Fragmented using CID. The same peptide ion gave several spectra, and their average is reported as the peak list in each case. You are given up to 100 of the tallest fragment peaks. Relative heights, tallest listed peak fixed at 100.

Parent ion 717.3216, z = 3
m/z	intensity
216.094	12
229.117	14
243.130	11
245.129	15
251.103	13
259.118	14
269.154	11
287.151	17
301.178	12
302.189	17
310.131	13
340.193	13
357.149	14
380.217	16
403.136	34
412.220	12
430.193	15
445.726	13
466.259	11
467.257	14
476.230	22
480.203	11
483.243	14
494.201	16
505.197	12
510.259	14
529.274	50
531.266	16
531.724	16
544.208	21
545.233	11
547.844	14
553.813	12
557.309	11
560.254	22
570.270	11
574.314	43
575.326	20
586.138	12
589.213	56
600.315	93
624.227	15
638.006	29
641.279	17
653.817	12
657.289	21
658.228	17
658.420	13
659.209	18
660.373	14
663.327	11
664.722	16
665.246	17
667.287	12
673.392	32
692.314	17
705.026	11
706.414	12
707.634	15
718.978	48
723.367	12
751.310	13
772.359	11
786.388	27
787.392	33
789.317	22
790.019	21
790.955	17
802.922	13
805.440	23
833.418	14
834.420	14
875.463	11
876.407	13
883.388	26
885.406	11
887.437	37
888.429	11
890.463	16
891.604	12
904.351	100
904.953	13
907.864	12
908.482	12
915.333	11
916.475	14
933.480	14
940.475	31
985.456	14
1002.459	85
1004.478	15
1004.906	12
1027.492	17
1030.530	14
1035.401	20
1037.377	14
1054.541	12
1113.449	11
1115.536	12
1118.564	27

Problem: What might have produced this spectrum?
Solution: NC[+57.0215]QWSLDMLDTWAPMGPK
Probability: 99%

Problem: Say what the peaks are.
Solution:
mz,ion
904.35,b7
600.32,y6
1002.46,y9
589.21,b4
529.27,y5
887.44,y8
403.14,b3
786.39,y7
789.32,b6
1035.40,b8
659.21,b5-NH3
658.23,b5-H2O
301.18,y3
1115.54,y10
772.36,y14-H2O^2
888.43,y8 iso1

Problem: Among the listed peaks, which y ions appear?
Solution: y3, y5, y6, y7, y8, y9 and y10.

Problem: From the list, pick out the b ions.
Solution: b3, b4, b6, b7 and b8.

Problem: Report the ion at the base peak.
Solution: m/z 904.351 is labelled b7, which refers to the first 7 residues (NCQWSLD), charge 1+.

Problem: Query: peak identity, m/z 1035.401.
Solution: m/z 1035.401, ion b8, the first 8 residues (NCQWSLDM), charge 1+.